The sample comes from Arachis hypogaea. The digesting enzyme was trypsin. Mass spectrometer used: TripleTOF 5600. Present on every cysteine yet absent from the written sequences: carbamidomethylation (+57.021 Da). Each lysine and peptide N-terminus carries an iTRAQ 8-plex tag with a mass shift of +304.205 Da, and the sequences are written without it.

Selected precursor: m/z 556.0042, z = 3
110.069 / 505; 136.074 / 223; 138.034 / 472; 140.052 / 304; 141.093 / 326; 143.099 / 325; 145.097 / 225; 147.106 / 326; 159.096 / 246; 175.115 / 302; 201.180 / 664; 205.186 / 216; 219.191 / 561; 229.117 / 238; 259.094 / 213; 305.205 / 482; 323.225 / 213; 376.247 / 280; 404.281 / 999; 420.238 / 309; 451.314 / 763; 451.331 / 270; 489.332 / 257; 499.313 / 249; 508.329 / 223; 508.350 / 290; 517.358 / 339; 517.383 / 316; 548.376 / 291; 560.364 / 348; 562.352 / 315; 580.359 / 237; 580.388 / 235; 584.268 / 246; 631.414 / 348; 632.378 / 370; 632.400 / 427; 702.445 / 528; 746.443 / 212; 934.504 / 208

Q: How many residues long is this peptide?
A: Residues: 11.

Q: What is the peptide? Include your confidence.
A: AIAAAVEGVEK (prob. 99%)

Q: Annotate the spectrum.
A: {"y1": 451.31, "y2": 580.36, "b1": 376.25, "b2": 489.33, "b3": 560.36, "b4": 631.41, "b5": 702.45, "y2-H2O": 562.35}

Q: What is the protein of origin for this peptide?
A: CBS domain-containing protein (Ahy_B08g089016, A0A444XWK4), residues 711 to 721; number of other genes with the same peptide: 1.